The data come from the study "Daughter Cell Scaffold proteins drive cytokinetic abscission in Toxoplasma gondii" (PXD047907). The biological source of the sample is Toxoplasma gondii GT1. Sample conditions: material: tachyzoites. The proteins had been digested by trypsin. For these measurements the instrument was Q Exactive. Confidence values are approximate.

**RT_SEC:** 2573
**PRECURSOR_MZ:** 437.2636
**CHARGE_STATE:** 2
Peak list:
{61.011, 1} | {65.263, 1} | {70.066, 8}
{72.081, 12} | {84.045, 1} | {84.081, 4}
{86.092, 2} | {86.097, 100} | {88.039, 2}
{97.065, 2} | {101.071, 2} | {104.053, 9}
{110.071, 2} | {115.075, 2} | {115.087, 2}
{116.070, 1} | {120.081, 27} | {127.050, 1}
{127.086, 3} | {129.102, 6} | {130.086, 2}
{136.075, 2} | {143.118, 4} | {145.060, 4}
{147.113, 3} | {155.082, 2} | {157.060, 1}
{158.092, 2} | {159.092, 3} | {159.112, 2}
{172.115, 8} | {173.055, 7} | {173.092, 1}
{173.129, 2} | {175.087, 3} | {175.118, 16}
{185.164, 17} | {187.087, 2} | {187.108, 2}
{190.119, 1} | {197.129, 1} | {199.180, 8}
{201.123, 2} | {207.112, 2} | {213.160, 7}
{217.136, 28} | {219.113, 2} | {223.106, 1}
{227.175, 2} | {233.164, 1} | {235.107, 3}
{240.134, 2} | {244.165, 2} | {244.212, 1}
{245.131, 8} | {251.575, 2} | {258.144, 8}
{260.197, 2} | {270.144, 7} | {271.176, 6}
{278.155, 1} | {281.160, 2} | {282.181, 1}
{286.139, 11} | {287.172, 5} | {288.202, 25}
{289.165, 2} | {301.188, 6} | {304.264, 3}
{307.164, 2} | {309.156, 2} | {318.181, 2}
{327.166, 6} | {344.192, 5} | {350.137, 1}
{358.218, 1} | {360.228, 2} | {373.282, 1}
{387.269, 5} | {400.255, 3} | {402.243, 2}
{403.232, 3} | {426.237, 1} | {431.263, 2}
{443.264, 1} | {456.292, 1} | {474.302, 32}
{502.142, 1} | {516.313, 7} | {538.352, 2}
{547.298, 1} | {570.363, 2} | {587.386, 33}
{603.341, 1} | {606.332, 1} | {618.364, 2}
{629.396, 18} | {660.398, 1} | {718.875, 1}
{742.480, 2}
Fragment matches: 175.118 -> y(1) +R; 288.202 -> y(2) +L; 403.232 -> y(3) +D; 516.313 -> y(4) +L; 629.396 -> y(5) +L; 742.480 -> y(6) +L; 245.131 -> b(2) +ML; 358.218 -> b(3) +L; 158.092 -> y(1)-NH3; 271.176 -> y(2)-NH3; 217.136 -> a(2); 86.097 -> imm. L/I; 88.039 -> imm. D; 104.053 -> imm. M
Top hit: MLLLDLR
Estimated confidence: 45%
Not ruled out: MLIIDLR (45%)
Observed mass: 872.513 Da